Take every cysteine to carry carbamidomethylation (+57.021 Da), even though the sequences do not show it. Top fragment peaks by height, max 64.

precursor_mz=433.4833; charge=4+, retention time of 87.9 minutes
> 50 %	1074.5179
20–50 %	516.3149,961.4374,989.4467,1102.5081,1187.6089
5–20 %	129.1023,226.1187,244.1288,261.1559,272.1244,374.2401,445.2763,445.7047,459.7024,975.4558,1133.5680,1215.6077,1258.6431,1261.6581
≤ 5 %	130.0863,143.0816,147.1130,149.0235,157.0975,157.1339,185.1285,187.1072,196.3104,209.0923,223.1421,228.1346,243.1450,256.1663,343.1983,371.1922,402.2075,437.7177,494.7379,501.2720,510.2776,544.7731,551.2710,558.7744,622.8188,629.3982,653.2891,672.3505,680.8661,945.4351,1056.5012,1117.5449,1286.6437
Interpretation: unknown
Precursor neutral mass: 1729.904 Da

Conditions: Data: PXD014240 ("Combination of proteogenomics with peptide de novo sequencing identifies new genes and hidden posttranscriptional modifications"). The biological source of the sample is Sordaria macrospora. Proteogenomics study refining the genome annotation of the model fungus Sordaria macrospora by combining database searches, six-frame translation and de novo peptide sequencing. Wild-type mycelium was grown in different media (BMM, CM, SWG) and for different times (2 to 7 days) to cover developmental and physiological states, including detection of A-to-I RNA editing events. Conditions of this sample: strain: R19027 (wild type); genotype: wild type; genome: PRJNA391581; material: mycelium; time: 7 days; medium: BMM liquid medium; method: trypsin digestion, pH 8. Peptides were produced with trypsin as the protease.